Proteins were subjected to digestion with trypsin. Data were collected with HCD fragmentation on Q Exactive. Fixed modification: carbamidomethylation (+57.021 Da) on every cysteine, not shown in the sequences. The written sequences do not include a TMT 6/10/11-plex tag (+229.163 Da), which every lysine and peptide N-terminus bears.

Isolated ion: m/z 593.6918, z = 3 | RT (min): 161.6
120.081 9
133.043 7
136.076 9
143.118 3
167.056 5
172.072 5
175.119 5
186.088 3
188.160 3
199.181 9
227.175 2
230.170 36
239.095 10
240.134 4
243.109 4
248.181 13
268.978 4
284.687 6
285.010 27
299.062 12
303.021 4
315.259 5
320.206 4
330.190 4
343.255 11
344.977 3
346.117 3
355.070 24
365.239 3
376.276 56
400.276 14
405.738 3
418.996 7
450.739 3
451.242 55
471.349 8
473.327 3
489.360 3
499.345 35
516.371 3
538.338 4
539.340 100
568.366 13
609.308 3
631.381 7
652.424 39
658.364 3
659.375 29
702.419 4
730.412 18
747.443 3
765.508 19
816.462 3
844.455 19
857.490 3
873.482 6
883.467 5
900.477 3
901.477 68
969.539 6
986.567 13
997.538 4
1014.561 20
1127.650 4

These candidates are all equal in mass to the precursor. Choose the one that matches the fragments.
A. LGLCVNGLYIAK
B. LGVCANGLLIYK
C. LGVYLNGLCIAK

Option B, LGVCANGLLIYK.

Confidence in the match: very high
Peak assignments: 133.043 [imm C(cam)]; 136.076 [imm Y]; 172.072 [internal-NG]; 186.088 [internal-AN]; 199.181 [internal-LL-CO]; 227.175 [internal-LL]; 230.170 [intact tag]; 243.109 [internal-ANG]; 315.259 [a1]; 343.255 [b1]; 346.117 [internal-CAN]; 376.276 [y1]; 400.276 [b2]; 471.349 [a3]; 499.345 [b3]; 539.340 [y2]; 631.381 [a4]; 652.424 [y3]; 659.375 [b4]; 702.419 [a5]; 730.412 [b5]; 765.508 [y4]; 816.462 [a6]; 844.455 [b6]; 873.482 [a7]; 883.467 [b7-H2O]; 901.477 [b7]; 986.567 [a8]; 997.538 [b8-NH3]; 1014.561 [b8]; 1127.650 [b9]